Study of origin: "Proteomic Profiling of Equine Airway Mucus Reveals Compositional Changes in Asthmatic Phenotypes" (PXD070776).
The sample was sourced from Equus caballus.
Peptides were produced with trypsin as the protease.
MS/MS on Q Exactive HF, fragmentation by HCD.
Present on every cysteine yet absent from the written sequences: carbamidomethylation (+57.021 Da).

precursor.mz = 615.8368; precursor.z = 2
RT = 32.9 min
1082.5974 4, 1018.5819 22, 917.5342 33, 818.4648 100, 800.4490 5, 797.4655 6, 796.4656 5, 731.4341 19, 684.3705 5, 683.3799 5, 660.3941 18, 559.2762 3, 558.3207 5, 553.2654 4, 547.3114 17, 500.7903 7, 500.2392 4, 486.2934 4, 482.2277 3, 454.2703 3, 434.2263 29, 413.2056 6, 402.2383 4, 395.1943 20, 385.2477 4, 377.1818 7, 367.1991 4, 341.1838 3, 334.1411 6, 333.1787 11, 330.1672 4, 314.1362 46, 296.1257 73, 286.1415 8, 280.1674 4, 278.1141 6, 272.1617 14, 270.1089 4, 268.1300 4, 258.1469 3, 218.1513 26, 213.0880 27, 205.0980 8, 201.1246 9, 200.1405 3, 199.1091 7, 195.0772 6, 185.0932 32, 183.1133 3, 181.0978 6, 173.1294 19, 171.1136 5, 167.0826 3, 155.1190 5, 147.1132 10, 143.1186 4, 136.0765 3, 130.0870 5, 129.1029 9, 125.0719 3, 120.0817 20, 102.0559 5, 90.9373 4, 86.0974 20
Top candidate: DPTVSALITDAK
Estimated probability: 99%
Elemental formula: C53H91N13O20 | Precursor error: +7.1 ppm | Matched intensity: 80% | Bonds covered: 11 of 11 | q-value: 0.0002 | Protein's organism: Equus caballus | Observed mass: 1229.659 Da | Stretches of unproven order: none
Interpreted peaks:
1082.5974 4 <unassigned>, 1018.5819 22 <y10>, 917.5342 33 <y9>, 818.4648 100 <y8>, 800.4490 5 <y8-H2O>, 797.4655 6 <unassigned>, 796.4656 5 <unassigned>, 731.4341 19 <y7>, 684.3705 5 <unassigned>, 683.3799 5 <unassigned>, 660.3941 18 <y6>, 559.2762 3 <unassigned>, 558.3207 5 <y11^2>, 553.2654 4 <b6-H2O>, 547.3114 17 <y5>, 500.7903 7 <y10-H2O^2>, 500.2392 4 <b5>, 486.2934 4 <unassigned>, 482.2277 3 <b5-H2O>, 454.2703 3 <unassigned>, 434.2263 29 <y4>, 413.2056 6 <b4>, 402.2383 4 <unassigned>, 395.1943 20 <b4-H2O>, 385.2477 4 <int(SALI)>, 377.1818 7 <unassigned>, 367.1991 4 <unassigned>, 341.1838 3 <unassigned>, 334.1411 6 <unassigned>, 333.1787 11 <y3>, 330.1672 4 <int(ITD)>, 314.1362 46 <b3>, 296.1257 73 <b3-H2O>, 286.1415 8 <a3>, 280.1674 4 <unassigned>, 278.1141 6 <unassigned>, 272.1617 14 <int(SAL)>, 270.1089 4 <unassigned>, 268.1300 4 <unassigned>, 258.1469 3 <int(VSA)>, 218.1513 26 <y2>, 213.0880 27 <b2>, 205.0980 8 <unassigned>, 201.1246 9 <y2-NH3>, 200.1405 3 <y2-H2O>, 199.1091 7 <int(PT)>, 195.0772 6 <b2-H2O>, 185.0932 32 <a2>, 183.1133 3 <unassigned>, 181.0978 6 <int(PT-H2O)>, 173.1294 19 <unassigned>, 171.1136 5 <int(PT-CO)>, 167.0826 3 <unassigned>, 155.1190 5 <unassigned>, 147.1132 10 <y1>, 143.1186 4 <unassigned>, 136.0765 3 <unassigned>, 130.0870 5 <y1-NH3>, 129.1029 9 <y1-H2O>, 125.0719 3 <unassigned>, 120.0817 20 <unassigned>, 102.0559 5 <unassigned>, 90.9373 4 <unassigned>, 86.0974 20 <imm. L/I>